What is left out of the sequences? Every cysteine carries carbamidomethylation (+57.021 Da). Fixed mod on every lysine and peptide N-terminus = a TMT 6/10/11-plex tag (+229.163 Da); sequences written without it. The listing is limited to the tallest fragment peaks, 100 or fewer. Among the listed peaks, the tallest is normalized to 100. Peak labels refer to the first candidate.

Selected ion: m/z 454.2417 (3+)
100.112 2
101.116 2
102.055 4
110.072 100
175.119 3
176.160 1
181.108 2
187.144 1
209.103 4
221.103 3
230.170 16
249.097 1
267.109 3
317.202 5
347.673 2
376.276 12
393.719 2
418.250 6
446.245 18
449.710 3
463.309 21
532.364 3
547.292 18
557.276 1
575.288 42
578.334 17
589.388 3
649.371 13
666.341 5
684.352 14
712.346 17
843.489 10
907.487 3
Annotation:
102.055	immonium E
110.072	immonium H
181.108	HA-CO internal
209.103	HA internal
230.170	whole tag
249.097	EH-H2O internal
267.109	EH internal
317.202	b1
347.673	b4-H2O 2+
376.276	y1
393.719	y5 2+
418.250	a2
446.245	b2
449.710	b6 2+
463.309	y2
547.292	a3
557.276	b3-H2O
575.288	b3
578.334	y3
649.371	y4
684.352	a4
712.346	b4
Best hit: SEEHADSK, almost certain
PTMs: only the fixed ones
Monoisotopic mass: 1359.7036 Da
Mass error: -0.2 ppm
Intensity explained: 90%
Backbone bonds with an ion: 7 of 7
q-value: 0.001
Protein match: Microtubule-associated protein 2 (MAP2, P11137)
Protein's organism: Homo sapiens

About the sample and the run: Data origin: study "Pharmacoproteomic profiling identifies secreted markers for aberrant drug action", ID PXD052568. This one is from Homo sapiens. Cleavage enzyme: trypsin.